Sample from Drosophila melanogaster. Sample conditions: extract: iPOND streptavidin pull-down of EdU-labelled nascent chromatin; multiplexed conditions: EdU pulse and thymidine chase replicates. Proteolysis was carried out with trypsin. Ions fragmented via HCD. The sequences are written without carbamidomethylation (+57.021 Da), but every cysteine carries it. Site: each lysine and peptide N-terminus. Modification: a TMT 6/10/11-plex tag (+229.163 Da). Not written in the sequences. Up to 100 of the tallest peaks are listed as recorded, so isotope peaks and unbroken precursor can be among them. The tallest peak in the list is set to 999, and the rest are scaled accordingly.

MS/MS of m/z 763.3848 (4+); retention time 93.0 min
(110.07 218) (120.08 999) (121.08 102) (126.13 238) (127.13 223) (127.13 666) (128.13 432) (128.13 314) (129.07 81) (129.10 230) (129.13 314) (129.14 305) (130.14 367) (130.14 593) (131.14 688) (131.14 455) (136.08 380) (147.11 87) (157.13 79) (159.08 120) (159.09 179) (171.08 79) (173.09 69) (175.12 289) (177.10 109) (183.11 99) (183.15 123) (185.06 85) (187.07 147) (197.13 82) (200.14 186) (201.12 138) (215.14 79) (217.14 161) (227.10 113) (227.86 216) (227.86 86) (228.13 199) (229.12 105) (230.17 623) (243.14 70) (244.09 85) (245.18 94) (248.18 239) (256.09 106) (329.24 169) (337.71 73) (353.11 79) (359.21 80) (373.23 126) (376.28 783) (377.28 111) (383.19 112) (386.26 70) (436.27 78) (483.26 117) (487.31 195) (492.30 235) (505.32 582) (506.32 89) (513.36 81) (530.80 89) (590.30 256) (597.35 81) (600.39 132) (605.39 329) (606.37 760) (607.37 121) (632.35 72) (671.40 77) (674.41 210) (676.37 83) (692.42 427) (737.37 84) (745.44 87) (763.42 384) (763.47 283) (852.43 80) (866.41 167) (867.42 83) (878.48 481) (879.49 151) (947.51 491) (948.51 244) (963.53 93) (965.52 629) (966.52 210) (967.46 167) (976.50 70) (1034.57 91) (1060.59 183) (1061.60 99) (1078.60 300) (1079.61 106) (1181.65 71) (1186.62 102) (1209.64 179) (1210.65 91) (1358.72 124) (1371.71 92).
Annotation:
376.28 → y1
505.32 → y2
606.37 → y3
852.43 → y5
967.46 → y6
329.24 → b1
492.30 → b2
605.39 → b3
692.42 → b4
878.48 → b6
965.52 → b7
1078.60 → b8
1209.64 → b9
487.31 → y2-H2O
674.41 → b4-H2O
745.44 → b5-H2O
947.51 → b7-H2O
1060.59 → b8-H2O
1181.65 → a9
159.08 → SA internal
183.11 → LS-H2O internal
187.07 → AD internal
200.14 → LN-CO internal
201.12 → LS internal
228.13 → LN internal
244.09 → QD internal
120.08 → imm. F
136.08 → imm. Y
230.17 → cleaved tag
126.13 → tag reporter
127.13 → tag reporter
127.13 → tag reporter
128.13 → tag reporter
128.13 → tag reporter
129.13 → tag reporter
129.14 → tag reporter
130.14 → tag reporter
130.14 → tag reporter
131.14 → tag reporter
131.14 → tag reporter
121.08 → imm. F isotope
377.28 → y1 isotope
506.32 → y2 isotope
607.37 → y3 isotope
879.49 → b6 isotope
948.51 → b7-H2O isotope
966.52 → b7 isotope
1061.60 → b8-H2O isotope
1079.61 → b8 isotope
1210.65 → b9 isotope
Leading candidate: VYLSADSLMLNIQDSGFDDMTEK - 0.99
Mods: only the fixed ones | Calculated mass: 3049.5030 Da | Mass error: +2.3 ppm | Cleavages seen: 13 of 22 | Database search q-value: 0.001 | Taxon: Drosophila melanogaster | Observed mass: 3049.510 Da | Residues the ladder does not order: A5-D6, L10-F17, D19-M20